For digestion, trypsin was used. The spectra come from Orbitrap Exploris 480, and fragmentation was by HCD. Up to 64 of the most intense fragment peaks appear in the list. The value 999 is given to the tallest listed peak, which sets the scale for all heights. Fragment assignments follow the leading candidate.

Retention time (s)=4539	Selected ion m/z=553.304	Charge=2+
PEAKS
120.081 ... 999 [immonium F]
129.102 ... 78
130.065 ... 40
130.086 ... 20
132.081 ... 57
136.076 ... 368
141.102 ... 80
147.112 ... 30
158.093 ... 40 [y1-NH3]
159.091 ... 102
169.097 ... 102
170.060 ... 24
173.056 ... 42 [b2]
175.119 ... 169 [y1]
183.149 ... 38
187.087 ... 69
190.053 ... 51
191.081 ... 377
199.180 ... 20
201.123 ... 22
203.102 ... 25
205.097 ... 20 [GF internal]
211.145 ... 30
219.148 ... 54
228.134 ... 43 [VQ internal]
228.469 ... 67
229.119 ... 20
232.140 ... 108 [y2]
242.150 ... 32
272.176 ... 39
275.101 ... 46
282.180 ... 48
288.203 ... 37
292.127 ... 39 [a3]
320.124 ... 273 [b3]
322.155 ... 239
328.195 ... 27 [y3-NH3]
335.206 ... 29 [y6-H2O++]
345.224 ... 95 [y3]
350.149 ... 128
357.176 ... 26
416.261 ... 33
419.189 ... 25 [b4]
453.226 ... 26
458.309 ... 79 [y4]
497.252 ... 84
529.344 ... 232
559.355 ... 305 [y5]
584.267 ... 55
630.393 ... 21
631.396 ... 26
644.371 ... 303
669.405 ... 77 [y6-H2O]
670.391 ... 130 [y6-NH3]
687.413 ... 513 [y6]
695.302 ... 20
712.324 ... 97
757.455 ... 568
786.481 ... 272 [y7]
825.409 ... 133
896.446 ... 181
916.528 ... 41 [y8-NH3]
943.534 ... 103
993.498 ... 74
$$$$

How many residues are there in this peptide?
Its length is 10 residues.

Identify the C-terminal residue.
R, arginine.

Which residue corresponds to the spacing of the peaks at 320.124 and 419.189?
A residue mass of 99.068, that of valine (V), matches the observed gap of 99.065.

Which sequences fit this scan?
DGFVQTILGR
Certainty: high
Competing matches: none in contention

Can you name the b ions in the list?
b2, b3 and b4.

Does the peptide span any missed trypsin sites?
None present.

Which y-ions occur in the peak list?
y1, y2, y3, y4, y5, y6 and y7.

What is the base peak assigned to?
Peak m/z 120.081 -> immonium F: the immonium ion of phenylalanine.